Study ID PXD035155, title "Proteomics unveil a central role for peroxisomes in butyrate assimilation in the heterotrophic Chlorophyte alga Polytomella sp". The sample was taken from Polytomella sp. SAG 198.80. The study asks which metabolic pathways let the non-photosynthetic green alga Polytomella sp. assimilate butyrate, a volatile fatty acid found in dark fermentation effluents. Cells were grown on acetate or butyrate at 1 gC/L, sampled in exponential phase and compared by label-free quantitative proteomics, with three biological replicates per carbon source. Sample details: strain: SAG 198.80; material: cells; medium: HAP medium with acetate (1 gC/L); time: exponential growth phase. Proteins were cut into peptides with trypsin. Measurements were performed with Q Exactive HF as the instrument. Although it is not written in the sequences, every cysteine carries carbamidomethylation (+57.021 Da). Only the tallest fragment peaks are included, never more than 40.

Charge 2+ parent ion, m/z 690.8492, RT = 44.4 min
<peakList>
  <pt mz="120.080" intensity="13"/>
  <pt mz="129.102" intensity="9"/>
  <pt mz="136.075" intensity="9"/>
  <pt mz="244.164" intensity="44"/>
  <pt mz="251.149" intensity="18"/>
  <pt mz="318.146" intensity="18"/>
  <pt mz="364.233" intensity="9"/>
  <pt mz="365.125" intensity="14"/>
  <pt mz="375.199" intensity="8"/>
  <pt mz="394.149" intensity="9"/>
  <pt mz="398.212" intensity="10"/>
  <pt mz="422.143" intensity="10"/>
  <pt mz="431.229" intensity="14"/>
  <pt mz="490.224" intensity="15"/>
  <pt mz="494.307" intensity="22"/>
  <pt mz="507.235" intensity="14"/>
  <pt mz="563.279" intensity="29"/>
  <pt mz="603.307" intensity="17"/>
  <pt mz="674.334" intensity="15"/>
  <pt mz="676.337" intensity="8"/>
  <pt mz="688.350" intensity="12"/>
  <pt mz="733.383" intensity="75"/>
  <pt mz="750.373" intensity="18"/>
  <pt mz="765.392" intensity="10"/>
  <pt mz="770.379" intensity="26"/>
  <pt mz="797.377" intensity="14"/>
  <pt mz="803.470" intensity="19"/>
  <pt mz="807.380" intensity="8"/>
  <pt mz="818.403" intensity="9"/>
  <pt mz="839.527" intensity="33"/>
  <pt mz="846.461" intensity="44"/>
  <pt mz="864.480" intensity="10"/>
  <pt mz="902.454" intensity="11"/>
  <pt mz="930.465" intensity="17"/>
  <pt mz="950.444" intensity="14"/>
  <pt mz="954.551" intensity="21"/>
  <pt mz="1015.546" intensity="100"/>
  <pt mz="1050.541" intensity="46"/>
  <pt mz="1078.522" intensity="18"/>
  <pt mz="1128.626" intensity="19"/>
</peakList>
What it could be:
#1 LGCGFIGLGFDPK 90%
Chemical formula: C64H97N15O17S | Theoretical neutral mass: 1379.6908 Da | Matched intensity: 28% | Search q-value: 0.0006 | Source protein: Glutamate--cysteine ligase (PPAR00522_LOCUS14924, A0A7S0V987) | Protein positions: 164-176 | Observed mass: 1379.684 Da | Residues the ladder does not order: L1-F5, G7-L8, G9-D11, P12-K13
Matched peaks:
244.16  y2
563.28  y5
733.38  y7
846.46  y8
129.10  y1-H2O
365.13  int(CGF)
120.08  imm F